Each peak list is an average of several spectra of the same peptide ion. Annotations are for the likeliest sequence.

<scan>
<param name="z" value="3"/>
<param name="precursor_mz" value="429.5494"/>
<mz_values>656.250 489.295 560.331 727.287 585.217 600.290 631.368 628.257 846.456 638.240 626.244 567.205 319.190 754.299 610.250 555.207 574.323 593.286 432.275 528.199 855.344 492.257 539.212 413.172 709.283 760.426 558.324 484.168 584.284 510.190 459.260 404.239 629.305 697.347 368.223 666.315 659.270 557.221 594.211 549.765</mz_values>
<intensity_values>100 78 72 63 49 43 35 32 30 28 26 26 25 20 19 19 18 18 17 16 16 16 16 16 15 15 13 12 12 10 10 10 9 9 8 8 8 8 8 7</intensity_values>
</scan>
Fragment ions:
* 319.190 = y3
* 432.275 = y4
* 489.295 = y5
* 492.257 = y11++
* 510.190 = b5-H2O
* 528.199 = b5
* 549.765 = y12++
* 557.221 = a6
* 560.331 = y6
* 567.205 = b6-H2O
* 584.284 = y13-H2O++
* 585.217 = b6
* 593.286 = y13++
* 628.257 = a7
* 631.368 = y7
* 638.240 = b7-H2O
* 656.250 = b7
* 709.283 = b8-H2O
* 727.287 = b8
* 846.456 = y10
* 855.344 = b10
Best match: TSDHSGAAAGLTAK (confidence 99%)
Modified residues: none
Elemental formula: C52H87N17O21
Matched intensity: 70%
Bond coverage: 11 of 13
Residues the ladder does not order: T12-K14

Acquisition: Sample origin: Zea mays. Ion dissociation was performed by CID.